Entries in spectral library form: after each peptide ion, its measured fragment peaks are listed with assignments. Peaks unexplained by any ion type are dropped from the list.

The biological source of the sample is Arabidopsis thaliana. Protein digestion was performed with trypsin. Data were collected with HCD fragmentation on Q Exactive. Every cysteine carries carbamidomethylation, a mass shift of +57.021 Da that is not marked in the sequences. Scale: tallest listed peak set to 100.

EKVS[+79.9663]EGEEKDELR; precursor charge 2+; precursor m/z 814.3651
175.119 <2%> y1
240.134 <5%> b2-H2O
288.203 <5%> y2
357.213 <3%> b3
417.245 <4%> y3
636.808 <6%> y11-H3PO4(2+)
700.856 <2%> y12-H3PO4(2+)
701.359 <2%> y12-H3PO4(2+) iso1
765.376 <100%> p-H3PO4(2+)
789.411 <2%> y6
805.358 <38%> p-H2O(2+)
975.473 <6%> y8
1104.524 <2%> y9
1113.510 <2%> b10-H3PO4
1173.538 <4%> y10-H3PO4
1272.609 <5%> y11-H3PO4
Conf.: 0.99